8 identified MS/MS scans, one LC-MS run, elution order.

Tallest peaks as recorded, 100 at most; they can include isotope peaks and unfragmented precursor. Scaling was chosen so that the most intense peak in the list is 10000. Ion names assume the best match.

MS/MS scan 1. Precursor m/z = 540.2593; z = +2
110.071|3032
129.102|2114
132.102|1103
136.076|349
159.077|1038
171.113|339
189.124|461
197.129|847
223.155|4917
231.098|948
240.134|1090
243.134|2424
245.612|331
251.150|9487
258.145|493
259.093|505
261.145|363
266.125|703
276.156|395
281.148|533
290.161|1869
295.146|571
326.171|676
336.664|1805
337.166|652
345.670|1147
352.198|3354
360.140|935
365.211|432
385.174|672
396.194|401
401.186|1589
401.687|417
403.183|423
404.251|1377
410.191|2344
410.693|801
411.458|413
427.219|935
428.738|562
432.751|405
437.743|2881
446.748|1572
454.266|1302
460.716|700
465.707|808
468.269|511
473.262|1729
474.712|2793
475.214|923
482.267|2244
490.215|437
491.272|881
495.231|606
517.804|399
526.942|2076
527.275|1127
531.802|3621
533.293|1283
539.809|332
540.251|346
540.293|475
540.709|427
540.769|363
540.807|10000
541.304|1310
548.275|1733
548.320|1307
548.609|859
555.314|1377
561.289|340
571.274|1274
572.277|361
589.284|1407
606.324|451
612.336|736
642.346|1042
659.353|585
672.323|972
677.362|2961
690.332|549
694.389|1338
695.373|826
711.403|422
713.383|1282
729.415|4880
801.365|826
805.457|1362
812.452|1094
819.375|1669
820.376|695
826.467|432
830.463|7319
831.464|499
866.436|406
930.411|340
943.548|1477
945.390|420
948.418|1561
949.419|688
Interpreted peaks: y1 +I = 132.102; y2 +E = 261.145; b2 +HQ = 266.125; b3 +H = 403.183; b4 +S = 490.215; b4++ = 245.612; b5 +V = 589.284; b5++ = 295.146; b6 +T = 690.332; b6++ = 345.670; b7 +E = 819.375; b7++ = 410.191; b8 +E = 948.418; b8++ = 474.712; y2-H2O = 243.134; b3-H2O = 385.174; b5-H2O = 571.274; b6-H2O = 672.323; b6-H2O++ = 336.664; b7-H2O = 801.365; b7-H2O++ = 401.186; b8-H2O = 930.411; b8-H2O++ = 465.707; a5 = 561.289; int TEE = 360.140; imm. H = 110.071; b6-H2O++ M+1 = 337.166; b7-H2O++ M+1 = 401.687; b7++ M+1 = 410.693; b8++ M+1 = 475.214; b5-H2O M+1 = 572.277; b7 M+1 = 820.376; b8 M+1 = 949.419
Peptide matches: {"HQHSVTEEI": "99%"}

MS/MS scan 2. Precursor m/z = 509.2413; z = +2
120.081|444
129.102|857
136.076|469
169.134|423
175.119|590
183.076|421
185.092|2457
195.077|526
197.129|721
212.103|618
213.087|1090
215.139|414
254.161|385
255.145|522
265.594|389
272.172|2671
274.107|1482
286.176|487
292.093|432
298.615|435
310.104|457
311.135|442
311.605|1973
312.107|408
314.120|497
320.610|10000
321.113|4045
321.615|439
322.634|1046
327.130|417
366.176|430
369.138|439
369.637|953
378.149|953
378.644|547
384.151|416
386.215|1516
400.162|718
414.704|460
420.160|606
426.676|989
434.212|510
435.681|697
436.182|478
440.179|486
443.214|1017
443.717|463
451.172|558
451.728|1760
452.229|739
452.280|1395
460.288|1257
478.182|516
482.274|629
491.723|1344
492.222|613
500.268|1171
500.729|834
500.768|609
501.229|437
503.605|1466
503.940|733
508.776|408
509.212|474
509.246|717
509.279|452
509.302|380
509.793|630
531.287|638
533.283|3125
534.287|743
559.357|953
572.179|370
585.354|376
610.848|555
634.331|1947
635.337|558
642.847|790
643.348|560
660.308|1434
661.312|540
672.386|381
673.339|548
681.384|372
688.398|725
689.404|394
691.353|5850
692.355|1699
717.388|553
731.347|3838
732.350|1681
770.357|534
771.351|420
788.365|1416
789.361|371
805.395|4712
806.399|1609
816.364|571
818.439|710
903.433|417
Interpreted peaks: y1 +R = 175.119; y2 +P = 272.172; y3 +N = 386.215; y4 +F = 533.283; y5 +T = 634.331; y6 +G = 691.353; y7 +N = 805.395; y8++ +P = 451.728; b2 +DP = 213.087; b3 +N = 327.130; b4 +G = 384.151; y2-H2O = 254.161; y2-NH3 = 255.145; y6-H2O = 673.339; y7-NH3 = 788.365; y8-NH3++ = 443.214; b2-H2O = 195.077; b3-NH3 = 310.104; a2 = 185.092; precursor-NH3++ = 500.729; imm. F = 120.081; y8-NH3++ M+1 = 443.717; y8++ M+1 = 452.229; precursor-NH3++ M+1 = 501.229; y4 M+1 = 534.287; y5 M+1 = 635.337; y6 M+1 = 692.355; y7-NH3 M+1 = 789.361; y7 M+1 = 806.399
Peptide matches: {"DPNGTFNPR": "99%"}

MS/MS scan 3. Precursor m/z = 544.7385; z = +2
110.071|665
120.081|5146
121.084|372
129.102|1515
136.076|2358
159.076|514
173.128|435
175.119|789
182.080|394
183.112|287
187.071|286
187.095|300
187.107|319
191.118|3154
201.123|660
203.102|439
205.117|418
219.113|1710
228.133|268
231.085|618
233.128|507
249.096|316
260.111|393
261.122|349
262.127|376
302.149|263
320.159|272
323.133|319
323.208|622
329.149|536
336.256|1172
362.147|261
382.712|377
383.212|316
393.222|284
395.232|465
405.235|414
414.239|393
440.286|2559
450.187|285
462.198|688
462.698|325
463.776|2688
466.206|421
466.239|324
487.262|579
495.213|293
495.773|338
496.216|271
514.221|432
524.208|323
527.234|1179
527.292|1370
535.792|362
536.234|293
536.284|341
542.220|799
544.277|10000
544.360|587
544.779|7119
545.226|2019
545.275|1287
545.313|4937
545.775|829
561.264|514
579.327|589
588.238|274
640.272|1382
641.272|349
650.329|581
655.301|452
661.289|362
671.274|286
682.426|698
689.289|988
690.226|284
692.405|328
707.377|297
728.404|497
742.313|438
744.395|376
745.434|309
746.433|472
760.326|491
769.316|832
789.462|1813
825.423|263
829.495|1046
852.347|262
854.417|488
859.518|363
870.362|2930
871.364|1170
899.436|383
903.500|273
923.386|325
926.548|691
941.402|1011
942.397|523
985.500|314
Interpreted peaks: y1 +Y = 182.080; y2 +F = 329.149; y3 +H = 466.206; y5 +SS = 640.272; y6 +E = 769.316; y7 +T = 870.362; y8 +A = 941.402; b2 +FA = 219.113; b3 +T = 320.159; b5 +ES = 536.234; b7 +SH = 760.326; y7-H2O = 852.347; y8-H2O = 923.386; y8-H2O++ = 462.198; b3-H2O = 302.149; b7-H2O = 742.313; a2 = 191.118; imm. H = 110.071; imm. F = 120.081; imm. Y = 136.076; imm. F M+1 = 121.084; y8-H2O++ M+1 = 462.698; y5 M+1 = 641.272; y7 M+1 = 871.364; y8 M+1 = 942.397
Peptide matches: {"FATESSHFY": "99%"}

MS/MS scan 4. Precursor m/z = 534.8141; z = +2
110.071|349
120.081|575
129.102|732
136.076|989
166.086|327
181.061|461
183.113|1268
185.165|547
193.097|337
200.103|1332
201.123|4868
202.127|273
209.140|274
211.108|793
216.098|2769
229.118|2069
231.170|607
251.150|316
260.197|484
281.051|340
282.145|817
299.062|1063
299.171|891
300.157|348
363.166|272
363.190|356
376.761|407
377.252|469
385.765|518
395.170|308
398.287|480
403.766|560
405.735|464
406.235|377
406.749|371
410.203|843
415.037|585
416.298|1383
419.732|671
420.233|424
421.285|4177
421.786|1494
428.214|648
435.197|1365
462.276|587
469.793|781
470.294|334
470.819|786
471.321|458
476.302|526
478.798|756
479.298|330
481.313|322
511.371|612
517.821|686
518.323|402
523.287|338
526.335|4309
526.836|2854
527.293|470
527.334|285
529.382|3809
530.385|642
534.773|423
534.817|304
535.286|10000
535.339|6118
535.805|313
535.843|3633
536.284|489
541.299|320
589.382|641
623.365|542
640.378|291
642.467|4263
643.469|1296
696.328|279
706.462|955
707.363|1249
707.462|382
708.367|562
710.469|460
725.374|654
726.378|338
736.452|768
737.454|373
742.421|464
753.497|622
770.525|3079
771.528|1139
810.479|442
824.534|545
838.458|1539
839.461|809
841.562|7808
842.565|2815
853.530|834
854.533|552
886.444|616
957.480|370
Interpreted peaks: y2 +IV = 231.170; y4 +HL = 481.313; y6 +PK = 706.462; y7 +F = 853.530; b2 +SQ = 216.098; b3 +F = 363.166; b6 +PKH = 725.374; b6++ = 363.190; b7 +L = 838.458; b7++ = 419.732; b6-H2O = 707.363; precursor++ = 534.817; imm. H = 110.071; imm. F = 120.081; b7++ M+1 = 420.233; y6 M+1 = 707.462; b6-H2O M+1 = 708.367; b6 M+1 = 726.378; b7 M+1 = 839.461; y7 M+1 = 854.533
Peptide matches: {"SQFPKHLIV": "90%"}
Probable second peptide in the scan: EVAQIIRKL [z=2] - b2 = 229.118; y2 = 260.197; b3 = 300.157; y3 = 416.298; b4 = 428.214; y4 = 529.382; b5 = 541.299; y5 = 642.467; y6 = 770.525; b7 = 810.479; y7 = 841.562

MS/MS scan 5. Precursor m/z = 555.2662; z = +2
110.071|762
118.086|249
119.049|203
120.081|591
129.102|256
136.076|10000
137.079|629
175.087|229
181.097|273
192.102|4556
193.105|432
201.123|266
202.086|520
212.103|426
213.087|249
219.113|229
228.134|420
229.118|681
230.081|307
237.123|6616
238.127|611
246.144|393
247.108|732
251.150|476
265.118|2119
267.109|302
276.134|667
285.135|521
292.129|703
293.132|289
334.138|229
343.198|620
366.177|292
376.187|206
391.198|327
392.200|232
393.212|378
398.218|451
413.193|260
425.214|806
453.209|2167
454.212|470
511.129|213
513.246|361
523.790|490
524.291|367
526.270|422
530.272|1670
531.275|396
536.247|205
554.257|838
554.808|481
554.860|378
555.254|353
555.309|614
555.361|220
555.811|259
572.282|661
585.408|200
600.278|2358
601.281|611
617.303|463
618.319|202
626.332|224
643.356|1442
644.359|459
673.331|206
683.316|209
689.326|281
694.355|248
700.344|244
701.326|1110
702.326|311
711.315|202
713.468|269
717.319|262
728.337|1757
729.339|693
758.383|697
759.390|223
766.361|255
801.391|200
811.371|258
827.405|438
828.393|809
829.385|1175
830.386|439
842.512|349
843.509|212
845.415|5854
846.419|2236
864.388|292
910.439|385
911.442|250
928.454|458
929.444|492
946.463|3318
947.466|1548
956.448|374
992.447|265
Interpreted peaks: y1 +V = 118.086; y2 +Q = 246.144; y3 +F = 393.212; y4 +H = 530.272; y5 +L = 643.356; y6 +D = 758.383; y7 +S = 845.415; y8 +T = 946.463; b2 +YT = 265.118; b6 = 717.319; b7 +F = 864.388; b8 +Q = 992.447; y2-H2O = 228.134; y2-NH3 = 229.118; y3-NH3 = 376.187; y4-NH3 = 513.246; y5-NH3 = 626.332; y7-H2O = 827.405; y7-NH3 = 828.393; y8-H2O = 928.454; y8-NH3 = 929.444; b2-H2O = 247.108; b3-H2O = 334.138; a2 = 237.123; a6 = 689.326; int LH = 251.150; int FQ = 276.134; int HF = 285.135; int DLH = 366.177; int LHF = 398.218; int HFQ = 413.193; int SDLH = 453.209; imm. H = 110.071; imm. F = 120.081; imm. Y = 136.076; imm. Y M+1 = 137.079; a2 M+1 = 238.127; int SDLH M+1 = 454.212; y4 M+1 = 531.275; y5 M+1 = 644.359; y6 M+1 = 759.390; y7 M+1 = 846.419; y8 M+1 = 947.466
Peptide matches: {"YTSDLHFQV": "99%"}

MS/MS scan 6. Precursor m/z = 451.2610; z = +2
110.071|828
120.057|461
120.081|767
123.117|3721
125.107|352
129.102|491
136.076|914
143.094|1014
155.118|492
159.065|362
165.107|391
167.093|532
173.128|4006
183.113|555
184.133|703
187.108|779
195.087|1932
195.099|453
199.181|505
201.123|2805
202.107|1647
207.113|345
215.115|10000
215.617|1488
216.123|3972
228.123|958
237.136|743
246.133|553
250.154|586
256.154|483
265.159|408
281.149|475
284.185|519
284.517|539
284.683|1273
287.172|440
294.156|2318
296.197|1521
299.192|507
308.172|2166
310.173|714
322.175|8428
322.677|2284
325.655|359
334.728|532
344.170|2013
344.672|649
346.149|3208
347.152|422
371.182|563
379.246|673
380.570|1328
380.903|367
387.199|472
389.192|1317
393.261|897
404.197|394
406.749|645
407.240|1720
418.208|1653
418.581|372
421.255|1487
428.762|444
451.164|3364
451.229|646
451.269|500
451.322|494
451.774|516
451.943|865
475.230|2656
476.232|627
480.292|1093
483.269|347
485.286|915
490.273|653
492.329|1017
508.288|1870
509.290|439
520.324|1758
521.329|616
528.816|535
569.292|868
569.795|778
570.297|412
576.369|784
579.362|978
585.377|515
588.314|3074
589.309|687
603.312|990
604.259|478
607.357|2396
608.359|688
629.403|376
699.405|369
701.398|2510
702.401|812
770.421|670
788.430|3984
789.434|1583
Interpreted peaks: y2 +VY = 281.149; y3 +H = 418.208; y4 +G = 475.230; y5 +L = 588.314; y6 +L = 701.398; y7 +S = 788.430; b2 +LS = 201.123; y7-H2O = 770.421; b2-H2O = 183.113; b3-H2O = 296.197; a2 = 173.128; int GHV = 294.156; int LGH = 308.172; int LGHV = 407.240; int LLGH = 421.255; imm. H = 110.071; imm. Y = 136.076; y4 M+1 = 476.232; y6 M+1 = 702.401; y7 M+1 = 789.434
Peptide matches: {"LSLLGHVY": "99%"}

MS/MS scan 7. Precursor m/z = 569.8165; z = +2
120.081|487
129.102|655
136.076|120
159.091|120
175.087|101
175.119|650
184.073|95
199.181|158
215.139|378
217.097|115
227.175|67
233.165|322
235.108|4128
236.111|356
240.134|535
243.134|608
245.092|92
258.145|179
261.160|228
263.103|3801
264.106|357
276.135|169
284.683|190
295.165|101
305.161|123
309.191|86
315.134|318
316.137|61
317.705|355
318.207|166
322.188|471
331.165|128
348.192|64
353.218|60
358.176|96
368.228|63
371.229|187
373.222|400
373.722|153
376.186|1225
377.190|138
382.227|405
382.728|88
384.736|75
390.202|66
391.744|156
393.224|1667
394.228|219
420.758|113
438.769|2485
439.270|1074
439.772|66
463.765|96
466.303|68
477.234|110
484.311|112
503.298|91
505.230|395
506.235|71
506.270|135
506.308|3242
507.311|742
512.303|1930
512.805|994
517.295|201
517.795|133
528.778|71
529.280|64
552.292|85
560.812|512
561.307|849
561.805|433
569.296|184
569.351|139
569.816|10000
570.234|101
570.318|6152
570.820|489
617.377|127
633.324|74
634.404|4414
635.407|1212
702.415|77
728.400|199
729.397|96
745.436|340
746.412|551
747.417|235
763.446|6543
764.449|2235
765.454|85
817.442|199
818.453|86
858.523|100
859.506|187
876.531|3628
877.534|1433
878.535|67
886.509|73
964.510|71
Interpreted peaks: y1 +R = 175.119; y2 +F = 322.188; y3 +A = 393.224; y4 +L = 506.308; y5 +K = 634.404; y5++ = 317.705; y6 +E = 763.446; y6++ = 382.227; y7 +L = 876.531; y7++ = 438.769; y8++ +F = 512.303; b2 +DF = 263.103; b3 +L = 376.186; b4 +E = 505.230; b5 +K = 633.324; b6 +L = 746.412; b7 +A = 817.442; b8 +F = 964.510; y2-NH3 = 305.161; y5-NH3 = 617.377; y5-NH3++ = 309.191; y6-H2O = 745.436; y6-H2O++ = 373.222; y7-H2O = 858.523; y7-NH3 = 859.506; y8-H2O++ = 503.298; b2-H2O = 245.092; b3-H2O = 358.176; b6-H2O = 728.400; a2 = 235.108; a3 = 348.192; a4 = 477.234; precursor-H2O++ = 560.812; precursor-NH3++ = 561.307; precursor++ = 569.816; int LE-CO = 215.139; int FL-CO = 233.165; int EK-H2O = 240.134; int LE = 243.134; int EK = 258.145; int FL = 261.160; int LEK-H2O = 353.218; int LEK = 371.229; int FLE = 390.202; int LEKL = 484.311; imm. F = 120.081; a2 M+1 = 236.111; b2 M+1 = 264.106; y5++ M+1 = 318.207; y6-H2O++ M+1 = 373.722; b3 M+1 = 377.190; y6++ M+1 = 382.728; y3 M+1 = 394.228; y7++ M+1 = 439.270; y7++ M+2 = 439.772; b4 M+1 = 506.235; y4 M+1 = 507.311; y8++ M+1 = 512.805; precursor-NH3++ M+1 = 561.805; precursor++ M+1 = 570.318; precursor++ M+2 = 570.820; y5 M+1 = 635.407; b6-H2O M+1 = 729.397; b6 M+1 = 747.417; y6 M+1 = 764.449; y6 M+2 = 765.454; b7 M+1 = 818.453; y7 M+1 = 877.534; y7 M+2 = 878.535
Peptide matches: {"DFLEKLAFR": "99%"}

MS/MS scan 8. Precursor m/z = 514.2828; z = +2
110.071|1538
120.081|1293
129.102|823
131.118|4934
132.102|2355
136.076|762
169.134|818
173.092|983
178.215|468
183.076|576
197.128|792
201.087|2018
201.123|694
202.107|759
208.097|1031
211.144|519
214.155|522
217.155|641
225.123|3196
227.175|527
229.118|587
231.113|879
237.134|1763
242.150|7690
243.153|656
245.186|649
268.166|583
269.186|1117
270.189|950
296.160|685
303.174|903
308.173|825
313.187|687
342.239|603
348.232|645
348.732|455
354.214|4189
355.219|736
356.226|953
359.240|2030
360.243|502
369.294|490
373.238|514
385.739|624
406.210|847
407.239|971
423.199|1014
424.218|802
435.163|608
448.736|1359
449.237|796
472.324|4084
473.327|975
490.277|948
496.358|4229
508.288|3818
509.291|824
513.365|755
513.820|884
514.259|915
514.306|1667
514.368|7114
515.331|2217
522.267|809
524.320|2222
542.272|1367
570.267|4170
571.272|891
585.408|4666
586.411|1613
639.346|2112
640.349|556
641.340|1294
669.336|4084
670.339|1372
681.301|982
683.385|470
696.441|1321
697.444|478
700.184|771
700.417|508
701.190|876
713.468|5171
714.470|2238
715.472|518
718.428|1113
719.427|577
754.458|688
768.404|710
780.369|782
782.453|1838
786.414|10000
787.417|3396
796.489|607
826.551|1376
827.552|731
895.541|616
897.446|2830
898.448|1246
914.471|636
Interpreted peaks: y2 +VV = 217.155; y3 +H = 354.214; y5 +GI = 524.320; y6 +D = 639.346; y7 +F = 786.414; y8 +Q = 914.471; b2 +LQ = 242.150; b7++ = 406.210; y7-H2O = 768.404; y8-NH3 = 897.446; y8-H2O++ = 448.736; b2-NH3 = 225.123; a2 = 214.155; int GIH = 308.173; int GIHV = 407.239; int DGIH = 423.199; imm. H = 110.071; imm. F = 120.081; b2 M+1 = 243.153; y3 M+1 = 355.219; y8-H2O++ M+1 = 449.237; y6 M+1 = 640.349; y7 M+1 = 787.417; y8-NH3 M+1 = 898.448
Peptide matches: {"LQFDGIHVV": "99%"}

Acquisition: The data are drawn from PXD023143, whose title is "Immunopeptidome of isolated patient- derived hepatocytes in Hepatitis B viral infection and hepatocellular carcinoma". Species sampled: Homo sapiens. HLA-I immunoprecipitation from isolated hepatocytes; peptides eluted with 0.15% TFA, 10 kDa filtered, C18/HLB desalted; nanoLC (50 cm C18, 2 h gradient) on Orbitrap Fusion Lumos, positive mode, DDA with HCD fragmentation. Sample details: extract: HLA-I bound peptides (immunoprecipitation). The peptides went into the measurement without being digested by a protease. Mass spectrometer Orbitrap Fusion Lumos, fragmentation HCD.